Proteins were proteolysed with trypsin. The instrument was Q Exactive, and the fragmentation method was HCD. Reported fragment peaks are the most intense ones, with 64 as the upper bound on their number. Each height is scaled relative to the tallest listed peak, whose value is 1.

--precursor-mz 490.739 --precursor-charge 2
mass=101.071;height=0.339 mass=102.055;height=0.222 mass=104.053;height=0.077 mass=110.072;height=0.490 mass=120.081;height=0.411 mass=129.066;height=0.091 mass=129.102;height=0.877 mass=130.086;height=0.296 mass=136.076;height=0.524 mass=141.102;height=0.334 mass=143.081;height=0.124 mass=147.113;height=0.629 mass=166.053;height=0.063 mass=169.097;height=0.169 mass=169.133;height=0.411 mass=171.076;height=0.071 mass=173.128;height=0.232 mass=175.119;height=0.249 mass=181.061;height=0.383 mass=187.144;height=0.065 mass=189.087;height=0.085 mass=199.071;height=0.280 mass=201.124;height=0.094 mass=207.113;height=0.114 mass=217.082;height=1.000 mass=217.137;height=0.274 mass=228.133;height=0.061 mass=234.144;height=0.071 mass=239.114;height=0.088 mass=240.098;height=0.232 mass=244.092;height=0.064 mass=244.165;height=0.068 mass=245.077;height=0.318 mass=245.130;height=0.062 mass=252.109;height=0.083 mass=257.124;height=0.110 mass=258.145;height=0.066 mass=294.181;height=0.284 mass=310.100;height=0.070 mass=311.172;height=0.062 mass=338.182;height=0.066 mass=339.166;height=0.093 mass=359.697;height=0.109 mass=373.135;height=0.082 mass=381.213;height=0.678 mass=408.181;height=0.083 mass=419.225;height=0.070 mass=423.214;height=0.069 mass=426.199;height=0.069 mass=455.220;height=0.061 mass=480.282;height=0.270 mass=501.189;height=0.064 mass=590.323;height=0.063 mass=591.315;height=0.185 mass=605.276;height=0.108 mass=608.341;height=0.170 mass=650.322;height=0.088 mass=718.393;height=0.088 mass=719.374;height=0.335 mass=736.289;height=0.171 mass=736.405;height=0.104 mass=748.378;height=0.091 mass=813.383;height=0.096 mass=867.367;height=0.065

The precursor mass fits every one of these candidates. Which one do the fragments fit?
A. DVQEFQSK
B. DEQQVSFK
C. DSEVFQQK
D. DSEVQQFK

B. Count of matched b and y ions: 2 for A, 9 for B, 1 for C and 2 for D.

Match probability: 0.99
What each peak is:
- a2, 217.082
- y1-H2O, 129.102
- y3, 381.213
- y1, 147.113
- immonium F, 120.081
- immonium Q, 101.071
- y6-NH3, 719.374
- b2, 245.077
- y1-NH3, 130.086
- y2, 294.181
- y4, 480.282
- immonium E, 102.055
- y5-NH3, 591.315
- y5, 608.341
- y6-H2O++, 359.697
- y6, 736.405
- y6-H2O, 718.393
- b3, 373.135
- b4, 501.189
- y5-H2O, 590.323